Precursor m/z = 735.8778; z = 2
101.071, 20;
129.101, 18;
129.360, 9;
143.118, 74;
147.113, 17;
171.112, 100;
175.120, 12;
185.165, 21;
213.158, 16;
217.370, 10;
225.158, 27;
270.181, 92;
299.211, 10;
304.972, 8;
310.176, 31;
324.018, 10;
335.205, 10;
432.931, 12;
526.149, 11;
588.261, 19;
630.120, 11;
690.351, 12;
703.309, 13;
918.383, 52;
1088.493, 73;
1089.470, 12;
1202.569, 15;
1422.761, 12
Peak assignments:
* 147.113 = y1
* 310.176 = y2
* 588.261 = y4
* 918.383 = y7
* 1088.493 = y9
* 171.112 = b2
* 270.181 = b3
* 129.101 = y1-H2O
* 143.118 = a2
* 185.165 = int(LV-CO)
* 213.158 = int(LV)
* 101.071 = imm(Q)
Hits:
  GLVLGISQDYDYK, high
Molecular formula: C67H103N15O22
Precursor error: +0.6 ppm
Share of listed intensity explained: 73%
Bond coverage: 7 of 12
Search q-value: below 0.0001
Protein: Phosphoserine phosphatase RsbU (rsbU, P40399)
Location: 245-257
Taxon: Bacillus subtilis
Measured neutral mass: 1469.741 Da
Residues the ladder does not order: G1-L2, G5-I6, S7-D9, Y10-D11

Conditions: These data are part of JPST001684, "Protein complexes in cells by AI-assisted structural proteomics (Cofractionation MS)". Sample source (organism): Bacillus subtilis subsp. subtilis str. 168. Sample conditions: strain: 168. Cleaved with trypsin. Note that the instrument was Q Exactive.